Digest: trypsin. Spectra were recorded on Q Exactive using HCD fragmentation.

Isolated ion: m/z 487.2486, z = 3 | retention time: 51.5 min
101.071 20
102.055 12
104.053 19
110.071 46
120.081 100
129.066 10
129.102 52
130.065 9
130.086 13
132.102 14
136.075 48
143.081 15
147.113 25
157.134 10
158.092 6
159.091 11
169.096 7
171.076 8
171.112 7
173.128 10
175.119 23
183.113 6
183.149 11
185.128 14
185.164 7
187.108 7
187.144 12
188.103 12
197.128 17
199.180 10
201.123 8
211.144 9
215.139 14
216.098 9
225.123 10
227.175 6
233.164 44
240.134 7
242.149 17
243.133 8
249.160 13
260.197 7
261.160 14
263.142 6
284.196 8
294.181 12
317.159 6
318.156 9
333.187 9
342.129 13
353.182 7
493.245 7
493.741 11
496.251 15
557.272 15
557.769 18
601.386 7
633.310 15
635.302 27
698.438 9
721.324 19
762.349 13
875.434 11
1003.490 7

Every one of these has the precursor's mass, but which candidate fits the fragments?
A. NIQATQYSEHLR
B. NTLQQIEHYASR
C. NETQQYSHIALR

Choose B, NTLQQIEHYASR.

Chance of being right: 99%
Interpreted peaks: [(101.071, "Imm-Q"), (102.055, "Imm-E"), (110.071, "Imm-H"), (136.075, "Imm-Y"), (158.092, "y1-NH3"), (175.119, "y1"), (188.103, "a2"), (216.098, "b2"), (317.159, "y5++"), (333.187, "y3"), (493.245, "y8-H2O++"), (493.741, "y8-NH3++"), (496.251, "y4"), (557.272, "y9-H2O++"), (557.769, "y9-NH3++"), (633.310, "y5"), (762.349, "y6"), (875.434, "y7"), (1003.490, "y8")]